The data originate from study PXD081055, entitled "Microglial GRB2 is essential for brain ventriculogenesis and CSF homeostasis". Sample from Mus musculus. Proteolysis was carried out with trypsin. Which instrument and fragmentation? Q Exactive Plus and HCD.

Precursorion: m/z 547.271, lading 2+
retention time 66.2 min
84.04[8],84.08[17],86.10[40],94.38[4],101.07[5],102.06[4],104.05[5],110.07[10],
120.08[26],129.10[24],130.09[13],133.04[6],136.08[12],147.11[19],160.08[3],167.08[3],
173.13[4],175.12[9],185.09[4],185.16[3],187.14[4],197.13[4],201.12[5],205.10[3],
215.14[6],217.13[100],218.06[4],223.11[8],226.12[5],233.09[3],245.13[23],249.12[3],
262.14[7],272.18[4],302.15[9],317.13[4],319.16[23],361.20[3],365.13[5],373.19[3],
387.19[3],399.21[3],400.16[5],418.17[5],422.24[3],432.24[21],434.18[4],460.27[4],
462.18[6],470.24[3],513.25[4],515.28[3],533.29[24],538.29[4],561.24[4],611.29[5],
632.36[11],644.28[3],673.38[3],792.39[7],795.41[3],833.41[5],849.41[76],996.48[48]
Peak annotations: y1 at 147.11, y2 at 262.14, y3 at 319.16, y4 at 432.24, y5 at 533.29, y6 at 632.36, y7 at 792.39, y8 at 849.41, y9 at 996.48, b2 at 245.13, b3 at 302.15, b4 at 462.18, b5 at 561.24, y1-H2O at 129.10, y1-NH3 at 130.09, y5-H2O at 515.28, b6-H2O at 644.28, a2 at 217.13, a4 at 434.18, internal VT-CO at 173.13, internal TL-CO at 187.14, internal TL-H2O at 197.13, internal VT at 201.12, internal FG at 205.10, internal TL at 215.14, internal GC[+57.0215] at 218.06, internal GC[+57.0215]V at 317.13, internal FGC[+57.0215] at 365.13, internal TLGD at 387.19, internal GC[+57.0215]VT at 418.17, imm. K-NH3 at 84.08, imm. L/I at 86.10, imm. F at 120.08, imm. C(cam) at 133.04
Possible identities:
1) PFGC[+57.0215]VTLGDK 0.99
Modifications: carbamidomethylation on C4 | Calculated monoisotopic mass: 1092.5274 Da | Intensity explained: 80% | Residues the ladder does not order: none